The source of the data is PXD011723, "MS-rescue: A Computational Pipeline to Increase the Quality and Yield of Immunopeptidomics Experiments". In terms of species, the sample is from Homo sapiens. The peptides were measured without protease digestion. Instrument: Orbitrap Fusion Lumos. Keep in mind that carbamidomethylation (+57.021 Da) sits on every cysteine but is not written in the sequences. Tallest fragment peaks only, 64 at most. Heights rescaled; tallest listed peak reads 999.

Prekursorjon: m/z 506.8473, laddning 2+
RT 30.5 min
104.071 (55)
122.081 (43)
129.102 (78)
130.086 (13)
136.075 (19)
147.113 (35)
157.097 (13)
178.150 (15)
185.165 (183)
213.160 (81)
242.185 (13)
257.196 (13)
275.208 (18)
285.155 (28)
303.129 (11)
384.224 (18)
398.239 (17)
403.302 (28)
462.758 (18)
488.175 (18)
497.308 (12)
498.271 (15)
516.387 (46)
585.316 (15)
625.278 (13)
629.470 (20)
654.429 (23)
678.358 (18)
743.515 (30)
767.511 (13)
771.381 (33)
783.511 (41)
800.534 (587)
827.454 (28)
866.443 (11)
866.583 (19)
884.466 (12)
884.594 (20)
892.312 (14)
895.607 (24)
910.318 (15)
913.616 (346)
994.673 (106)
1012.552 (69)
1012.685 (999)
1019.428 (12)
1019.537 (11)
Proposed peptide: VLGNIIKKK
Est. probability: 0.99
Other possibilities: none in contention
Modified residues: none | Chemical formula: C47H89N13O11 | Precursor mass error: -0.4 ppm | Intensity explained: 80% | Backbone bonds with an ion: 8 of 8 | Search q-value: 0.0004 | Organism: Homo sapiens
Peak annotations:
1012.685 → parent
800.534 → y(7)
913.616 → y(8)
185.165 → a(2)
213.160 → b(2)
129.102 → y(1)-H2O
516.387 → y(4)
783.511 → y(7)-NH3
147.113 → y(1)
743.515 → y(6)
403.302 → y(3)
285.155 → int(LGN)
629.470 → y(5)
866.583 → b(8)
384.224 → b(4)
275.208 → y(2)
398.239 → int(LGNI)
242.185 → a(3)
257.196 → y(2)-H2O
130.086 → y(1)-NH3
497.308 → b(5)